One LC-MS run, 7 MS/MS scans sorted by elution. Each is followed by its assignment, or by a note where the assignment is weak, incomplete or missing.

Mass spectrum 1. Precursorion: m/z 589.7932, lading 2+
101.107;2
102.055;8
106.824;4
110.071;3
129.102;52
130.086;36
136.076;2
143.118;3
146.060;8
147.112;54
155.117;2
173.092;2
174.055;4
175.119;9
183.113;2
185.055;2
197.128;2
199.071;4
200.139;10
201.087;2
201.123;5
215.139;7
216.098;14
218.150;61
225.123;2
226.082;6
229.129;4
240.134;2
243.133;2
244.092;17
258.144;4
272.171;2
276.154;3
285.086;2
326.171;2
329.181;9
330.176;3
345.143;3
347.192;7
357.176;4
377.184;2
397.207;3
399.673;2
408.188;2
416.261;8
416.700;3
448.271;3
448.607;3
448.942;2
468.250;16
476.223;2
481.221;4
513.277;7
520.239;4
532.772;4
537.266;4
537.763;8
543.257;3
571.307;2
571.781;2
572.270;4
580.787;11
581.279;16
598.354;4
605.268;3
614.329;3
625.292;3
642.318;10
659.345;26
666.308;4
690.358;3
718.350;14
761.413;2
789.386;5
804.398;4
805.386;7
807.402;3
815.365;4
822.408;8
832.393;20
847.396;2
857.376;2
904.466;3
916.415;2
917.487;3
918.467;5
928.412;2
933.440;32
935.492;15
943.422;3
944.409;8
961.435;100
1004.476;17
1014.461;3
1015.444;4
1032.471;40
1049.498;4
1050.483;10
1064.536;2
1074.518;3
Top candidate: NEIREW[Trp->Kynurenin]EAK [fairly high]
Precursor error: -0.8 ppm; Bonds covered: 8 of 8
Ions assigned:
101.11	K immonium
102.06	E immonium
129.10	y1-H2O
130.09	y1-NH3
147.11	y1
173.09	int(EA-CO)
200.14	y2-H2O
201.09	int(EA)
201.12	y2-NH3
215.14	int(EI-CO)
216.10	a2
218.15	y2
225.12	int(EI-H2O)
226.08	b2-H2O
243.13	int(EI)
244.09	b2
329.18	a3
347.19	y3
357.18	b3
408.19	b6-NH3(2+)
416.70	b6(2+)
468.25	y7(2+)
476.22	int(REW[Trp->Kynurenin])
481.22	b7(2+)
513.28	b4
520.24	y4-NH3
532.77	y8(2+)
537.27	y4
580.79	precursor-H2O(2+)
581.28	precursor-NH3(2+)
605.27	int(REW[Trp->Kynurenin]E)
625.29	b5-NH3
642.32	b5
666.31	y5
804.40	y6-H2O
805.39	y6-NH3
815.37	b6-NH3
822.41	y6
832.39	b6
917.49	y7-H2O
918.47	y7-NH3
933.44	a7
935.49	y7
943.42	b7-H2O
944.41	b7-NH3
961.44	b7
1004.48	a8
1014.46	b8-H2O
1015.44	b8-NH3
1032.47	b8
1064.54	y8

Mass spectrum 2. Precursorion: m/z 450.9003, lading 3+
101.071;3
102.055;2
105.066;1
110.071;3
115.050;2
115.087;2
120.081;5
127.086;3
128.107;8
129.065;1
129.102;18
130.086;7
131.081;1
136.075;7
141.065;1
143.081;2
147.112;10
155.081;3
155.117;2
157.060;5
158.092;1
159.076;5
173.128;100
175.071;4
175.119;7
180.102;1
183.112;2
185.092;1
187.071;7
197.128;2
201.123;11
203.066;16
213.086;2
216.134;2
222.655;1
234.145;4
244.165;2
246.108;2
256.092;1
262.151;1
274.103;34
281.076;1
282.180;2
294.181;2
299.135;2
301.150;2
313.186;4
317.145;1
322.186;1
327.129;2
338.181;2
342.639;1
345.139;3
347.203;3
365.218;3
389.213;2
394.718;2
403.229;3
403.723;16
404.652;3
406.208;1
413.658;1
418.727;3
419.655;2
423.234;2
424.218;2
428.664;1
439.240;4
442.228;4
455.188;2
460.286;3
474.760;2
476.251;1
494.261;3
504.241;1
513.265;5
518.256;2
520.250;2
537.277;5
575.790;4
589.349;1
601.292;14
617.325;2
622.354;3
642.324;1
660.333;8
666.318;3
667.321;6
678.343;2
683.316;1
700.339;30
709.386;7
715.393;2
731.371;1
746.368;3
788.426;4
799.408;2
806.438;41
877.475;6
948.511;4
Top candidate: SISN[Deamidated]AAPSKEAFK [fairly high]
Precursor error: -2.7 ppm; Bonds covered: 10 of 12
Ions assigned:
102.06	E immonium
115.09	int(AA-CO)
120.08	F immonium
129.10	y1-H2O
130.09	y1-NH3
143.08	int(AA)
147.11	y1
159.08	int(N[Deamidated]A-CO)
173.13	a2
175.07	int(SN[Deamidated]-CO)
183.11	y3(2+)
185.09	int(PS)
187.07	int(N[Deamidated]A)
201.12	b2
203.07	int(SN[Deamidated])
216.13	int(SK)
256.09	int(SN[Deamidated]A-H2O)
274.10	int(SN[Deamidated]A)
294.18	y2
313.19	int(PSK)
345.14	int(SN[Deamidated]AA)
365.22	y3
394.72	y7-H2O(2+)
403.72	y7(2+)
439.24	y8(2+)
442.23	int(PSKE)
474.76	y9(2+)
476.25	y4-H2O
494.26	y4
513.27	int(PSKEA)
520.25	b11-H2O(2+)
575.79	y11(2+)
622.35	y5
660.33	int(PSKEAF)
709.39	y6
788.43	y7-H2O
806.44	y7
877.48	y8
948.51	y9

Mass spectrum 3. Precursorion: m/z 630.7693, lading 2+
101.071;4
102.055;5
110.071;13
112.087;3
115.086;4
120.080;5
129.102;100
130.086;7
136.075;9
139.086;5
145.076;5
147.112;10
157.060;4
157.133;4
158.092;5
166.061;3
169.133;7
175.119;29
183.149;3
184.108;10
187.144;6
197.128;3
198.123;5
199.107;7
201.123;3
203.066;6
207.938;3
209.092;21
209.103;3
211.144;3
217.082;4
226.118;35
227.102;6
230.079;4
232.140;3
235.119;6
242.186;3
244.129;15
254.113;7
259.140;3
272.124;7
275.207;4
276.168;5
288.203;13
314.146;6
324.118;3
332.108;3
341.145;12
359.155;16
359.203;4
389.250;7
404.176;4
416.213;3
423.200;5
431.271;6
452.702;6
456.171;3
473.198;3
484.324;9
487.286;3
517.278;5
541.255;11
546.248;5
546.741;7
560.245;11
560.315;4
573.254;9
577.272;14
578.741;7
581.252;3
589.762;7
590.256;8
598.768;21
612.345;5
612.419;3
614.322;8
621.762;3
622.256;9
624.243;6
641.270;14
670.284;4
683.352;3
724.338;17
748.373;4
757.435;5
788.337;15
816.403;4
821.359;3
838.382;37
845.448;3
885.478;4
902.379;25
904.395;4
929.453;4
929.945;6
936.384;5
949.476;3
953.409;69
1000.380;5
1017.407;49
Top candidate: DKDNFW[Dioxidation]M[Oxidation]TR [fairly high]
Precursor error: -0.0 ppm; Bonds covered: 8 of 8
Ions assigned:
112.09	R-NH3 immonium
120.08	F immonium
158.09	y1-NH3
175.12	y1
226.12	b2-H2O
227.10	b2-NH3
244.13	b2
259.14	y2-NH3
276.17	y2
341.15	b3-H2O
359.16	b3
359.20	y3-CH4SO
423.20	y3
456.17	b4-NH3
473.20	b4
541.26	y8-CH4SO(2+)
573.25	y8(2+)
577.27	y4-CH4SO
598.77	precursor-CH4SO(2+)
621.76	precursor-H2O(2+)
622.26	precursor-NH3(2+)
624.24	y4-NH3
641.27	y4
724.34	y5-CH4SO
788.34	y5
838.38	y6-CH4SO
902.38	y6
953.41	y7-CH4SO
1000.38	y7-NH3
1017.41	y7

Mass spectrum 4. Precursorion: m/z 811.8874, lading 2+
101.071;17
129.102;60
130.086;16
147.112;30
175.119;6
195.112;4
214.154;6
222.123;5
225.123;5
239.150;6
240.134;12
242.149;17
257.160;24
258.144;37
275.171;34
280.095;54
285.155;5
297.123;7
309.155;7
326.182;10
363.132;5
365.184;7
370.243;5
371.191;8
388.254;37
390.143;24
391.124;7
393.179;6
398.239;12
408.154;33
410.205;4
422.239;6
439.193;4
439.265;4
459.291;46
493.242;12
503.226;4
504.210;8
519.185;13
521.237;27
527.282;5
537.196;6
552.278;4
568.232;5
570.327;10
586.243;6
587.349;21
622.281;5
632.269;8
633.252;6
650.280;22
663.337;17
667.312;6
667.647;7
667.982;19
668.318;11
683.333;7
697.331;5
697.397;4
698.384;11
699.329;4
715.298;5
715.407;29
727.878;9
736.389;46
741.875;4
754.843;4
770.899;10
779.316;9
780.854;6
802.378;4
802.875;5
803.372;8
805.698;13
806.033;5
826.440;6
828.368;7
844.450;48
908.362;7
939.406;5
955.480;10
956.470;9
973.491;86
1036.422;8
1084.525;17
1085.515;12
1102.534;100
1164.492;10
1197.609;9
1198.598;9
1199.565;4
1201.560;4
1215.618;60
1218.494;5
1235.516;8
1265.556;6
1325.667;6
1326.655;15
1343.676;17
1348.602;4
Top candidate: C[Trioxidation]KQLEEEQQALQK [fairly high]
Precursor error: -0.9 ppm; Bonds covered: 12 of 12
Ions assigned:
101.07	Q immonium
129.10	y1-H2O
130.09	y1-NH3
147.11	y1
214.15	int(QL-CO)
242.15	int(QL)
257.16	y2-H2O
258.14	y2-NH3
275.17	y2
280.10	b2
370.24	y3-H2O
371.19	int(QLE)
388.25	y3
390.14	b3-H2O
391.12	b3-NH3
408.15	b3
459.29	y4
493.24	a4
503.23	b4-H2O
504.21	b4-NH3
521.24	b4
570.33	y5-NH3
587.35	y5
622.28	a5
632.27	b5-H2O
633.25	b5-NH3
650.28	b5
663.34	y11-H2O(2+)
698.38	y6-NH3
715.41	y6
727.88	y12-NH3(2+)
736.39	y12(2+)
779.32	b6
802.88	precursor-H2O(2+)
803.37	precursor-NH3(2+)
826.44	y7-H2O
844.45	y7
908.36	b7
955.48	y8-H2O
956.47	y8-NH3
973.49	y8
1036.42	b8
1084.53	y9-H2O
1085.52	y9-NH3
1102.53	y9
1197.61	y10-H2O
1198.60	y10-NH3
1215.62	y10
1218.49	b10-NH3
1235.52	b10
1325.67	y11-H2O
1326.66	y11-NH3
1343.68	y11
1348.60	b11

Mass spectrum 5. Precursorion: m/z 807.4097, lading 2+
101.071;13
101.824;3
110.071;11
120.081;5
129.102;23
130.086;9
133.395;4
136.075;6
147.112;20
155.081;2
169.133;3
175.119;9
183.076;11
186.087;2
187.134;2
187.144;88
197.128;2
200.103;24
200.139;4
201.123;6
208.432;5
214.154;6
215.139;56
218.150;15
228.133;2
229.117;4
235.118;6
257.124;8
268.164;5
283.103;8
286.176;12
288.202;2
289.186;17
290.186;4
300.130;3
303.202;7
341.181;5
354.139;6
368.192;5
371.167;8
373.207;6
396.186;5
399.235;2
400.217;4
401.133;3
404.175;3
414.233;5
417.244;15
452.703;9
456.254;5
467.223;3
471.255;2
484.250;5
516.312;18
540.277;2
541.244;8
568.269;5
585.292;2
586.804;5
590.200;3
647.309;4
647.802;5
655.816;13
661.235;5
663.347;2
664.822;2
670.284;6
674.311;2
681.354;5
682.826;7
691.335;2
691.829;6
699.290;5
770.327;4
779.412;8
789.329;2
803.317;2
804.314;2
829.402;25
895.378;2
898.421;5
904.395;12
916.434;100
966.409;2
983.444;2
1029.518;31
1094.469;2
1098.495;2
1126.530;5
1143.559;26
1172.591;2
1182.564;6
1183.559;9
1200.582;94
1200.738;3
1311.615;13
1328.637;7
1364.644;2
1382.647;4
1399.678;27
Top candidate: TIAQGNLSN[Ammonia-loss]TDVQAAK [medium]
Ions assigned:
101.07	Q immonium
129.10	y1-H2O
130.09	y1-NH3
147.11	y1
186.09	int(QG)
187.14	a2
197.13	b2-H2O
200.10	int(AQ)
200.14	y2-H2O
201.12	y2-NH3
215.14	b2
218.15	y2
228.13	int(NL)
257.12	int(AQG)
268.16	b3-H2O
286.18	b3
289.19	y3
300.13	int(QGN)
371.17	int(AQGN)
399.24	y4-H2O
400.22	y4-NH3
414.23	b4
417.24	y4
471.26	b5
516.31	y5
568.27	b6-NH3
585.29	b6
655.82	y13-H2O(2+)
664.82	y13(2+)
681.35	b7-NH3
691.34	y14-H2O(2+)
691.83	y14-NH3(2+)
829.40	y8
898.42	y9-H2O
916.43	y9
1029.52	y10
1098.50	b11
1126.53	y11-NH3
1143.56	y11
1182.56	y12-H2O
1183.56	y12-NH3
1200.58	y12
1311.62	y13-NH3
1328.64	y13
1382.65	y14-NH3
1399.68	y14

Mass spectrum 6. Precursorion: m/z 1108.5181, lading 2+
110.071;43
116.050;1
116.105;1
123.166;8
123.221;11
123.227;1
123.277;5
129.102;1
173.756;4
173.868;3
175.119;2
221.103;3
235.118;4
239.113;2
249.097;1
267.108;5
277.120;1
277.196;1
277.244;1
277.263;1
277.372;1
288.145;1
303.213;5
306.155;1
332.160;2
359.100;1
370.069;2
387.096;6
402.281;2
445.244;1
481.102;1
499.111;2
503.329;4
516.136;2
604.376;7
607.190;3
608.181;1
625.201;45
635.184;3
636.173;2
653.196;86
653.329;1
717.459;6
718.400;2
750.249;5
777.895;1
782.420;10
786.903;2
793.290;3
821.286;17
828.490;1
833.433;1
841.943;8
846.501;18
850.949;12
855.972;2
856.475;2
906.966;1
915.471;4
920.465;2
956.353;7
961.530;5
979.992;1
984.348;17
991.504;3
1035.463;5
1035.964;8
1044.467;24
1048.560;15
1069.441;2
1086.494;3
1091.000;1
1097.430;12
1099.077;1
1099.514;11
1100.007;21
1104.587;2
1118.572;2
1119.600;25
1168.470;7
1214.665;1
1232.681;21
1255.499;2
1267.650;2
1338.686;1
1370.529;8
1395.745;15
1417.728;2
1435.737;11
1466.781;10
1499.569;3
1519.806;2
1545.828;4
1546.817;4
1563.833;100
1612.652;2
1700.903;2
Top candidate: C[Carbamidomethyl]N[Ammonia-loss]EEHPAYLASDEITTVRK [fairly high]
Precursor error: +0.0 ppm; Bonds covered: 17 of 18
Ions assigned:
110.07	H immonium
129.10	y1-H2O
235.12	int(HP)
239.11	int(EH-CO)
249.10	int(EH-H2O)
267.11	int(EH)
303.21	y2
306.16	int(HPA)
332.16	int(PAY)
359.10	a3
370.07	b3-NH3
387.10	b3
402.28	y3
445.24	int(PAYL)
499.11	b4-NH3
503.33	y4
516.14	b4
604.38	y5
625.20	a5
635.18	b5-H2O
636.17	b5-NH3
653.20	b5
717.46	y6
750.25	b6
782.42	y14(2+)
793.29	a7
821.29	b7
828.49	y7-H2O
841.94	y15-H2O(2+)
846.50	y7
850.95	y15(2+)
906.97	y16-NH3(2+)
915.47	y16(2+)
956.35	a8
961.53	y8
979.99	y17(2+)
984.35	b8
1035.46	b18(2+)
1035.96	b18(2+) 13C
1048.56	y9
1069.44	a9
1097.43	b9
1099.51	precursor-H2O(2+)
1100.01	precursor-NH3(2+)
1119.60	y10
1168.47	b10
1214.67	y11-H2O
1232.68	y11
1255.50	b11
1370.53	b12
1395.75	y12
1466.78	y13
1499.57	b13
1545.83	y14-H2O
1546.82	y14-NH3
1563.83	y14
1612.65	b14
1700.90	y15

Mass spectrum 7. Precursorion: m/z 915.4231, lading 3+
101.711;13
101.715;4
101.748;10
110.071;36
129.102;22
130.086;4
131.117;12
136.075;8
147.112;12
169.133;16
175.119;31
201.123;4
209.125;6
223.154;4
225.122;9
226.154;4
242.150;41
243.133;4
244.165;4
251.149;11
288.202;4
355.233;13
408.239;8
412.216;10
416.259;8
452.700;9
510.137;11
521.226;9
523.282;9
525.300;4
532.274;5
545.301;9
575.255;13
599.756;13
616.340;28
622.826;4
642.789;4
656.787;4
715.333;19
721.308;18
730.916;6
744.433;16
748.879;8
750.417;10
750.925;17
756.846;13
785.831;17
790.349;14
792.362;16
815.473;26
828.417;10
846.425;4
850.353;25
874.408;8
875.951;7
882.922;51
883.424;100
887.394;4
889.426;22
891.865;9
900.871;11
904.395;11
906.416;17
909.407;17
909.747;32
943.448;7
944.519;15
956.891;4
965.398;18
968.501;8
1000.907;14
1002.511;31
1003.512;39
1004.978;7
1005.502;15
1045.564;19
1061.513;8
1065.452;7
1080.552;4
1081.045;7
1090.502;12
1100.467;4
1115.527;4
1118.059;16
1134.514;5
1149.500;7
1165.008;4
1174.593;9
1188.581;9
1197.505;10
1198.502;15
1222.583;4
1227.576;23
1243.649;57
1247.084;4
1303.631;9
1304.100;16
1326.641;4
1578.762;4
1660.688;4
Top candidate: HD[Dehydrated]C[Carbamidomethyl]DLLREQYEEETEAKAELQR [low]; alternatively HDC[Carbamidomethyl]D[Dehydrated]LLREQYEEETEAKAELQR [low]
The fragments leave the site open.
Ions assigned under the best match:
110.07	H immonium
136.08	Y immonium
175.12	y1
408.24	y7(2+)
416.26	y3
510.14	b4
523.28	y9(2+)
545.30	y4
575.26	b9(2+)
616.34	y5
656.79	b10(2+)
721.31	b11(2+)
744.43	y6
785.83	b12(2+)
815.47	y7
850.35	b13(2+)
874.41	b7-H2O
891.87	b14-H2O(2+)
900.87	b14(2+)
909.41	precursor-H2O(3+)
909.75	precursor-NH3(3+)
944.52	y8
956.89	b15-NH3(2+)
965.40	b15(2+)
1000.91	b16(2+)
1004.98	y16(2+)
1045.56	y9
1061.51	y17(2+)
1100.47	b18(2+)
1118.06	y18(2+)
1149.50	b9
1165.01	b19(2+)
1174.59	y10
1247.08	y20-NH3(2+)
1303.63	y11
1304.10	y21(2+)

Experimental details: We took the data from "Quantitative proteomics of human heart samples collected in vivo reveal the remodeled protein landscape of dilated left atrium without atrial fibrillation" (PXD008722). Species sampled: Homo sapiens. Sample conditions: material: right atrium biopsy; clinical group: mitral valve regurgitation; fraction: 11. Proteins were proteolysed with trypsin. The instrument was Q Exactive, and the fragmentation method was HCD.